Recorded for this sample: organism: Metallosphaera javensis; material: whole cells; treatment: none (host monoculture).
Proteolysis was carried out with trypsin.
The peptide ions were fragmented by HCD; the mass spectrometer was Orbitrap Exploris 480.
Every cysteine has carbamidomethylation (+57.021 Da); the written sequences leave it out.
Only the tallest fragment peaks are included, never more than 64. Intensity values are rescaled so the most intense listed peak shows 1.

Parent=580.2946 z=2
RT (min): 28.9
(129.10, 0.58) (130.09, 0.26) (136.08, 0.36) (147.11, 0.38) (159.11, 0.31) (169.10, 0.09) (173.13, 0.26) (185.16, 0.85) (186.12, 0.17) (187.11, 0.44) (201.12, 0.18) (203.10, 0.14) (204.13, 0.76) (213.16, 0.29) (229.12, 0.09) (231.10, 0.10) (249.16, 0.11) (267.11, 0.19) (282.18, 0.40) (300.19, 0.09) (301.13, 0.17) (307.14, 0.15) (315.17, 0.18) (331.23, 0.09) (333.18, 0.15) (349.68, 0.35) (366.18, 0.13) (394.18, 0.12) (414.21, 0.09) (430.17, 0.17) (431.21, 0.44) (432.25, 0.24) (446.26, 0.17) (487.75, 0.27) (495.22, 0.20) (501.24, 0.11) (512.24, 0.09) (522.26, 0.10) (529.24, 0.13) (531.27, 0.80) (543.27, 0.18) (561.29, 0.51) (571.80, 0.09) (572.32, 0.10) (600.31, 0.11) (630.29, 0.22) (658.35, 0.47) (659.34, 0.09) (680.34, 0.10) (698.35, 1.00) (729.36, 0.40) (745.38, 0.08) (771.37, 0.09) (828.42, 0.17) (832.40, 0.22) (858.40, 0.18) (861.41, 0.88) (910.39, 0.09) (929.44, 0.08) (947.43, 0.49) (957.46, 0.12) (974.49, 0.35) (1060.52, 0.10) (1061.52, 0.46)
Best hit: VLDSSPN(deam)DAIK
Assignment confidence: 0.98
Bonds covered: 9 of 10
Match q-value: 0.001
Marked peaks: 185.16 is a(2)+, 129.10 is y(1)-H2O+, 561.29 is y(5)+, 947.43 is y(9)+, 658.35 is y(6)+, 147.11 is y(1)+, 213.16 is b(2)+, 130.09 is y(1)-NH3+, 832.40 is y(8)+, 446.26 is y(4)+, 1060.52 is y(10)+, 331.23 is y(3)+, 512.24 is int. PN(deam)DAI, 300.19 is a(3)+, 745.38 is y(7)+